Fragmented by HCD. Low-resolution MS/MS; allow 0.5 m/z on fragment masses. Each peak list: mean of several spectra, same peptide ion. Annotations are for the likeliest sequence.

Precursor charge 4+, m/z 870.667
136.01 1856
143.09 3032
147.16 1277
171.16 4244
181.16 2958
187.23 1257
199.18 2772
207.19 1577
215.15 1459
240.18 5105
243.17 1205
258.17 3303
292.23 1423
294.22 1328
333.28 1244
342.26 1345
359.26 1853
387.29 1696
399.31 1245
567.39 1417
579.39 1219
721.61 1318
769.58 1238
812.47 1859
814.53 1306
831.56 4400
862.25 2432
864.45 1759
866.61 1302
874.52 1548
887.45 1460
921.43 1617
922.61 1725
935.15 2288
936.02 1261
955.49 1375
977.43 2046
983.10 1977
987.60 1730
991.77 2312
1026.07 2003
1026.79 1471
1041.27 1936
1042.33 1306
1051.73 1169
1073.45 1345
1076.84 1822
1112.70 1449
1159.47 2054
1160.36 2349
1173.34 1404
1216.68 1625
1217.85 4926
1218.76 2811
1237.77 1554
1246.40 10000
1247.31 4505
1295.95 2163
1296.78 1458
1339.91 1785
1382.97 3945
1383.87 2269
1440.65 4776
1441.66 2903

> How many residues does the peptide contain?
It contains 33 residues.

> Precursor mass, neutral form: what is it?
Using (m/z − 1.00728) × 4, the mass is 3478.639 Da.

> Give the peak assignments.
y(1) +K at 147.16, y(3) +AD at 333.28, y(5) +MD at 579.39, y(8) +C(cam)SE at 955.49, y(13) at 1440.65, y(16)++ +HYK at 935.15, y(17)++ +I at 991.77, y(18)++ +V at 1041.27, y(19)++ +A at 1076.84, y(22)++ +PNA at 1217.85, y(22)+++ at 812.47, y(23)++ +G at 1246.40, y(24)++ +V at 1295.95, y(24)+++ at 864.45, y(26)++ +SS at 1382.97, y(29)+++ +PTI at 1026.07, b(2) +GL at 171.16, b(3) +S at 258.17, b(3)-H2O at 240.18, b(4)-H2O at 387.29, a(2) at 143.09, imm. Y at 136.01, y(13) M+1 at 1441.66

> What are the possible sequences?
GLSFPTISSVGPNAAVIHYKPEASTC(cam)SEMDADK [99%]

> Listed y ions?
y1, y3, y5, y8, y13, y16, y17, y18, y19, y22, y23, y24, y26 and y29.

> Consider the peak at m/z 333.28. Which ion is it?
m/z 333.28, ion y(3), the last 3 residues (ADK), charge 1+.

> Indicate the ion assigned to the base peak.
The signal at m/z 1246.40 corresponds to y(23)++, namely the last 23 residues (GPNAAVIHYKPEASTCSEMDADK), charge 2+.